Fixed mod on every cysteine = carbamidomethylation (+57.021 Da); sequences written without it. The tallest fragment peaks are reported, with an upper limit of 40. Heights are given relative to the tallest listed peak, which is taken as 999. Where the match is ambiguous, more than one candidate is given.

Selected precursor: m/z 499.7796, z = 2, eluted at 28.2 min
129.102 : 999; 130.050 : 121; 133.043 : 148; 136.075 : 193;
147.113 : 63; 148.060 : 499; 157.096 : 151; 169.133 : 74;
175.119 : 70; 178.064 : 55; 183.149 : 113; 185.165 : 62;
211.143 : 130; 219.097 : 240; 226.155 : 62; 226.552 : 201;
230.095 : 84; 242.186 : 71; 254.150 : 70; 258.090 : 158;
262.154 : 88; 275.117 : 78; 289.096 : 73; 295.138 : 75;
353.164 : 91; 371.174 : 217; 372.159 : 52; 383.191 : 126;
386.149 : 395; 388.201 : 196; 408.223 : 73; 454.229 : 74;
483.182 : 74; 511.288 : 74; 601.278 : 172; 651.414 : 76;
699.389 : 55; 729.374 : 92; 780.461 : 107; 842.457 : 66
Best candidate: GVIKPGVEAE
Probability: 0.99
Error: +0.2 ppm
Explained intensity: 50%
Backbone bonds with an ion: 6 of 9
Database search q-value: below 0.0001
Species: Fervidobacterium pennivorans
Specificity: one end was not made by the enzyme
Residues whose order the peaks leave open: G1-V2, P5-V7
Matched peaks: {"148.06": "y1", "219.10": "y2", "601.28": "y6", "729.37": "y7", "842.46": "y8", "157.10": "b2", "651.41": "b7", "780.46": "b8", "130.05": "y1-H2O", "129.10": "a2", "242.19": "a3", "226.16": "int. KP", "254.15": "int. PGV", "383.19": "int. PGVE", "454.23": "int. PGVEA"}

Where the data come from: The sample material stems from Fervidobacterium pennivorans DSM 9078. Conditions of this sample: strain: DSM 9078; genome: CP003260. Enzyme used for proteolysis: trypsin. Spectra from Orbitrap Exploris 480.